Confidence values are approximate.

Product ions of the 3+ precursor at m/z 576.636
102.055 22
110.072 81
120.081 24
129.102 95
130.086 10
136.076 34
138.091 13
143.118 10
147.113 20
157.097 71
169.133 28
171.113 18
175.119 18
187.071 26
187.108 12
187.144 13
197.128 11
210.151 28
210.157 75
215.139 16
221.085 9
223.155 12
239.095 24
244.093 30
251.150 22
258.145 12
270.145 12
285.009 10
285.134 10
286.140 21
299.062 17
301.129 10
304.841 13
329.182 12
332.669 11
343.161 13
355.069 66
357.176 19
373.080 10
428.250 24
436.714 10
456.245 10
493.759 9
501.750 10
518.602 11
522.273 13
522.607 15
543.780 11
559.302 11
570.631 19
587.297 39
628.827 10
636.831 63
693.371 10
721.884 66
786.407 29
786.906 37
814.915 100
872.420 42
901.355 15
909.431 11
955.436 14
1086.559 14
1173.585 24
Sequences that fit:
1) VGEGIVSTIGSSDNHKK [99%]
Monoisotopic mass: 1726.8850 Da | Bonds covered: 9 of 16 | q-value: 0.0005 | Protein match: Flotillin-like protein FloA (floA, P54466) | Location: 176-192 | Species: Bacillus subtilis | Observed mass: 1726.886 Da
Fragment matches: 102.055 -> imm. E, 110.072 -> imm. H, 129.102 -> a2, 130.086 -> y1-NH3, 143.118 -> GI-CO internal, 147.113 -> y1, 157.097 -> b2, 171.113 -> GI internal, 187.071 -> GE internal, 187.108 -> VS internal, 187.144 -> TI-CO internal, 197.128 -> TI-H2O internal, 215.139 -> TI internal, 244.093 -> GEG internal, 258.145 -> a3, 286.140 -> b3, 343.161 -> b4, 357.176 -> GEGI internal, 428.250 -> a5, 436.714 -> y8²⁺, 456.245 -> b5, 543.780 -> y10²⁺, 570.631 -> prec-H2O³⁺, 587.297 -> y11²⁺, 636.831 -> y12²⁺, 693.371 -> y13²⁺, 721.884 -> y14²⁺, 786.407 -> y15²⁺, 786.906 -> y15²⁺ isotope, 814.915 -> y16²⁺, 872.420 -> y8, 1086.559 -> y10, 1173.585 -> y11

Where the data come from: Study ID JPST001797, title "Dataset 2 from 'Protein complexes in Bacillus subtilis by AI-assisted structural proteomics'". The biological material was derived from Bacillus subtilis subsp. subtilis str. 168. Recorded for this sample: strain: 168; material: cell debris (insoluble fraction); treatment: in-cell crosslinking with DSSO; fraction: SCX 14. Protease: trypsin. The mass spectrometer used for acquisition was Q Exactive HF.